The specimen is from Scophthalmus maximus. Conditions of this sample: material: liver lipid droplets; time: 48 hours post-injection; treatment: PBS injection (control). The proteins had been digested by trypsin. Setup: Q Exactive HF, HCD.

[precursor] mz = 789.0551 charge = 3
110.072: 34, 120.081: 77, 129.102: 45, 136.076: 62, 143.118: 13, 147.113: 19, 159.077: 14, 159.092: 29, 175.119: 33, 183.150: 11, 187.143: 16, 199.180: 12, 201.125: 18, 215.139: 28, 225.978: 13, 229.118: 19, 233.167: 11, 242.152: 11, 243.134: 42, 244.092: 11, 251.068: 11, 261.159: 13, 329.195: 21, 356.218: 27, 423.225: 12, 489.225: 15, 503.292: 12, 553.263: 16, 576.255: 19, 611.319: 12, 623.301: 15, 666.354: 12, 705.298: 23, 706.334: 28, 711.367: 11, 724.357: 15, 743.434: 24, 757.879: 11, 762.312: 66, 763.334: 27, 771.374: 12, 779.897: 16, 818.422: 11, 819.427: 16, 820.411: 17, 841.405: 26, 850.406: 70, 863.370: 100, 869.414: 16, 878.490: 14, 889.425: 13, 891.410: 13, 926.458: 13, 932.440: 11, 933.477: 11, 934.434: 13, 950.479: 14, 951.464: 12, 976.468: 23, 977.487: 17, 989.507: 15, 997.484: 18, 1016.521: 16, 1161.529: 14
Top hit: ELLFYPPEVEATITGESC[+57.0215]PGR (0.99)
Modifications: carbamidomethylation on C18; Monoisotopic mass: 2364.1308 Da; Bond coverage: 13 of 20; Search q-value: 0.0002
Fragment annotation:
175.119  y1
329.195  y3
489.225  y4
576.255  y5
705.298  y6
762.312  y7
863.370  y8
976.468  y9
850.406  y16^2
243.134  b2
356.218  b3
503.292  b4
666.354  b5
989.507  b8
841.405  y16-H2O^2
215.139  a2
159.077  int. TG
201.125  int. EV-CO
229.118  int. EV
233.167  int. LF-CO
261.159  int. LF
423.225  int. PPEV
120.081  F immonium
136.076  Y immonium